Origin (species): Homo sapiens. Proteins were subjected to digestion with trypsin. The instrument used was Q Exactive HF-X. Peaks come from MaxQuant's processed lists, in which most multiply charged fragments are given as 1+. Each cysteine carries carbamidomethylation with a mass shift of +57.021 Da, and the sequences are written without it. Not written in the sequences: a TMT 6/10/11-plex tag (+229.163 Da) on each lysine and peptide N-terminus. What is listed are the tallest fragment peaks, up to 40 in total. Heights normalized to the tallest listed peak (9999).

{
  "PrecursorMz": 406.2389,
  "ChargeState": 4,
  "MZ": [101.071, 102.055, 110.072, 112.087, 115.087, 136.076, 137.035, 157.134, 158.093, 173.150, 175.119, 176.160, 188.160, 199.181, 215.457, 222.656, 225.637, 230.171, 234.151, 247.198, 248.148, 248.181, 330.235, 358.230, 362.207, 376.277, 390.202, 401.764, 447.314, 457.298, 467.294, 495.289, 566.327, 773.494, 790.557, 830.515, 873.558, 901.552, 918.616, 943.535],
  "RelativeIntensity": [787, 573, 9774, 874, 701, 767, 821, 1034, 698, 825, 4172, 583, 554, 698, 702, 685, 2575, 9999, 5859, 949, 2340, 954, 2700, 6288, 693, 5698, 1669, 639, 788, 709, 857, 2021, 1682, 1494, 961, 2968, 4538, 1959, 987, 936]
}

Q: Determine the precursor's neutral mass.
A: Neutral mass: 1620.926 Da; formula: (m/z − 1.00728) × 4.

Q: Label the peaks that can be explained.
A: 175.119 y(1)+, 222.656 y(3)++, 943.535 y(7)+, 358.230 b(1)+, 495.289 b(2)+, 248.148 b(2)++, 566.327 b(3)+, 158.093 y(1)-NH3+, 330.235 a(1)+, 467.294 a(2)+, 101.071 imm(Q), 102.055 imm(E), 110.072 imm(H), 112.087 imm(R-NH3), 230.171 intact tag

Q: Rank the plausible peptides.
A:
#1 QHALLQEELRR [confident, 99%]

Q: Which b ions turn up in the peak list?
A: b1, b2 and b3.

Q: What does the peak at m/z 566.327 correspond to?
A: The m/z 566.327 peak is b(3)+, meaning the first 3 residues (QHA), charge 1+.

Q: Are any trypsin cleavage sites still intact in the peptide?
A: Yes: after R10 (1 in all).